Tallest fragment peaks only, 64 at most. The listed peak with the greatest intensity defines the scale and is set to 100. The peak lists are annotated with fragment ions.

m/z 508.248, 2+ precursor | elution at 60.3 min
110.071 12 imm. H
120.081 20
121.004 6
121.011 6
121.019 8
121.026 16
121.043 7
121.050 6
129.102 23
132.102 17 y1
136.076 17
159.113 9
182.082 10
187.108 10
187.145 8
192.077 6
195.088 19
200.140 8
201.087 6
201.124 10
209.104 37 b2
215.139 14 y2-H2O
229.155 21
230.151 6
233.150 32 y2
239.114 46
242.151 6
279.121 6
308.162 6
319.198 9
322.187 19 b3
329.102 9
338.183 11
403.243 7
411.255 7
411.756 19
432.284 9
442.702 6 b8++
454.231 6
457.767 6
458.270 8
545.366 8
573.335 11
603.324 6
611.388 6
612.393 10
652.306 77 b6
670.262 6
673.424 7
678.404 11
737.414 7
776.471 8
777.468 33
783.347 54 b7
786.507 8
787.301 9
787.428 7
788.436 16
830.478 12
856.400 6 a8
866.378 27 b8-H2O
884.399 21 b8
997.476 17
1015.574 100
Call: AHINTDMTL
Conf.: confident, 99%
Modified residues: none | Chemical formula: C42H70N12O15S | Intensity explained: 33% | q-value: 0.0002 | Protein: Protein transport protein Sec24D (SEC24D, O94855) | Position in protein: 950-958 | Organism: Homo sapiens | Stretches of unproven order: A1-H2, N4-D6

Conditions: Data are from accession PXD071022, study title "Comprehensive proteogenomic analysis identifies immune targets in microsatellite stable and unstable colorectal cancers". Species sampled: Homo sapiens. Conditions of this sample: material: primary tumor tissue (colon); clinical group: colorectal adenocarcinoma; extract: HLA class I peptides (W6/32 immunoprecipitation). Digestion protocol: none (no protease). Measurements were performed with Orbitrap Ascend as the instrument.